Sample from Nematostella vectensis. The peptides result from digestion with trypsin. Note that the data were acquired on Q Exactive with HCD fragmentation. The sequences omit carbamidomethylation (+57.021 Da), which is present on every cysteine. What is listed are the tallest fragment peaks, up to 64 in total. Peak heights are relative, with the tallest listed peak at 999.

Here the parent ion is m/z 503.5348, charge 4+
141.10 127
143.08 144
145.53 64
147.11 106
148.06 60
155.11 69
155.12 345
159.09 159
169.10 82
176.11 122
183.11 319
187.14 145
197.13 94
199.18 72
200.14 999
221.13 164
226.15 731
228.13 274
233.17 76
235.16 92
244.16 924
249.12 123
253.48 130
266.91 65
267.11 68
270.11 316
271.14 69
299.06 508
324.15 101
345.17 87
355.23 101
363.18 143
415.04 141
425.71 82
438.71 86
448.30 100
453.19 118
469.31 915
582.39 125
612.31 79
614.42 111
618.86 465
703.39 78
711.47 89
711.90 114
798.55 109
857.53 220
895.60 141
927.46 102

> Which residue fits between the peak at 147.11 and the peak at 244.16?
The residue matching the gap of 97.05 is proline (P), residue mass 97.05.

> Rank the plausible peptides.
  NLFTIWHEIFQLPKPK (0.99)

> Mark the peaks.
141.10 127 unassigned
143.08 144 unassigned
145.53 64 unassigned
147.11 106 y1
148.06 60 unassigned
155.11 69 unassigned
155.12 345 unassigned
159.09 159 imm W
169.10 82 unassigned
176.11 122 unassigned
183.11 319 unassigned
187.14 145 unassigned
197.13 94 unassigned
199.18 72 unassigned
200.14 999 a2
221.13 164 internal FT-CO
226.15 731 y2-H2O
228.13 274 b2
233.17 76 unassigned
235.16 92 y4++
244.16 924 y2
249.12 123 internal FT
253.48 130 unassigned
266.91 65 unassigned
267.11 68 internal HE
270.11 316 unassigned
271.14 69 unassigned
299.06 508 unassigned
324.15 101 internal WH
345.17 87 unassigned
355.23 101 y3-NH3
363.18 143 unassigned
415.04 141 unassigned
425.71 82 unassigned
438.71 86 unassigned
448.30 100 unassigned
453.19 118 internal WHE
469.31 915 y4
582.39 125 y5
612.31 79 unassigned
614.42 111 unassigned
618.86 465 y10++
703.39 78 y11-NH3++
711.47 89 unassigned
711.90 114 y11++
798.55 109 unassigned
857.53 220 y7
895.60 141 unassigned
927.46 102 unassigned

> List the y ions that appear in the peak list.
y1, y2, y4, y5, y7, y10 and y11.

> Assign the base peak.
The identity of the m/z 200.14 peak is a2: the first 2 residues (NL), charge 1+, minus CO.

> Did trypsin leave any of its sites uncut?
None present.